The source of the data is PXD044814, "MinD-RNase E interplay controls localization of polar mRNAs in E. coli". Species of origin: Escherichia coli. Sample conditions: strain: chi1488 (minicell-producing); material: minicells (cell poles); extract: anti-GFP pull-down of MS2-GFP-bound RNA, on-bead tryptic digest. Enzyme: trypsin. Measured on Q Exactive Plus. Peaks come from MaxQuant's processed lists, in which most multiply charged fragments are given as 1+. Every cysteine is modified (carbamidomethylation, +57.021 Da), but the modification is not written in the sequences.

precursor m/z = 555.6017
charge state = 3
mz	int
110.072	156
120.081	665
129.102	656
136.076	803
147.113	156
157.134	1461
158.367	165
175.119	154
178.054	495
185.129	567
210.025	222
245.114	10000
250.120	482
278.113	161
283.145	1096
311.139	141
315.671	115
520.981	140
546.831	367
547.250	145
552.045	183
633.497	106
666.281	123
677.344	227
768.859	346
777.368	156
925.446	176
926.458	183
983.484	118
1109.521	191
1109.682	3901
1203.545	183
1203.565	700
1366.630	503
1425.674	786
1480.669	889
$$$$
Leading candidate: AINYGYTDDRVYSK
Conf.: fairly confident
Runners-up: none close
Modified residues: none; Elemental formula: C74H109N19O25; Share of listed intensity explained: 22%; Bonds covered: 5 of 13; Protein match: Fructose-bisphosphate aldolase class 1 (fbaB, P0A991); Protein positions: 249-262; Species: Escherichia coli; Residues whose order the peaks leave open: A1-I2, G5-Y6, T7-S13
Marked peaks:
147.113 → y1
983.484 → y8
1203.565 → y10
1366.630 → y11
1480.669 → y12
185.129 → b2
129.102 → y1-H2O
157.134 → a2
136.076 → immonium Y